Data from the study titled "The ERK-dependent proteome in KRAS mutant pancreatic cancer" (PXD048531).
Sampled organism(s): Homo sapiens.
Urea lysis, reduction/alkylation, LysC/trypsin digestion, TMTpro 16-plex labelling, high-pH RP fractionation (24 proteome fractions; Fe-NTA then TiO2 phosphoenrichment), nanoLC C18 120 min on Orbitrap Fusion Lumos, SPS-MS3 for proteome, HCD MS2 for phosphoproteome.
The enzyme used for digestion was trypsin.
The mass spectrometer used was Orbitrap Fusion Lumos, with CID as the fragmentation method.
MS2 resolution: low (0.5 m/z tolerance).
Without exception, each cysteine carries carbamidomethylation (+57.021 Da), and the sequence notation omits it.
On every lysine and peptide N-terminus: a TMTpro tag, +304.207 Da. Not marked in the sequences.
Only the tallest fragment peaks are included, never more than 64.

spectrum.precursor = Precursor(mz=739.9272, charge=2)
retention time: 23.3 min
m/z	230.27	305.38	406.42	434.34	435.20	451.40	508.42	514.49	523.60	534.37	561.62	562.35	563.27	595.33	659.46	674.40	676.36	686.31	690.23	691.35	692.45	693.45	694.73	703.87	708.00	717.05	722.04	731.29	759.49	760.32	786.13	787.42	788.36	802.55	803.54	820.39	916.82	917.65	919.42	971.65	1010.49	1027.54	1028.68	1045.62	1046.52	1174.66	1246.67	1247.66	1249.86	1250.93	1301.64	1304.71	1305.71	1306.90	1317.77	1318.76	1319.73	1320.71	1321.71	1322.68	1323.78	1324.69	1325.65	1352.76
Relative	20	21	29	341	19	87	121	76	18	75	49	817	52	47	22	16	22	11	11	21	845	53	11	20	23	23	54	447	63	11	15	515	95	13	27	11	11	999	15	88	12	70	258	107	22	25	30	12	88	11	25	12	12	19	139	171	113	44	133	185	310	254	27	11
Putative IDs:
  EQPQPSGK, probability 0.99
Matched intensity: 71%
Protein: Proliferation marker protein Ki-67 (MKI67, P46013)
Residues: 553-560
Taxon: Homo sapiens
Assigned peaks: [(451.40, "y1"), (508.42, "y2"), (595.33, "y3"), (692.45, "y4"), (917.65, "y6"), (1045.62, "y7"), (434.34, "b1"), (562.35, "b2"), (659.46, "b3"), (787.42, "b4"), (971.65, "b6"), (802.55, "y5-H2O"), (803.54, "y5-NH3"), (514.49, "y7-H2O²⁺"), (406.42, "a1"), (534.37, "a2"), (759.49, "a4"), (1028.68, "b7 or y7-NH3"), (731.29, "parent-H2O²⁺"), (435.20, "b1 M+1"), (563.27, "b2 M+1"), (693.45, "y4 M+1"), (788.36, "b4 M+1"), (1046.52, "y7 M+1")]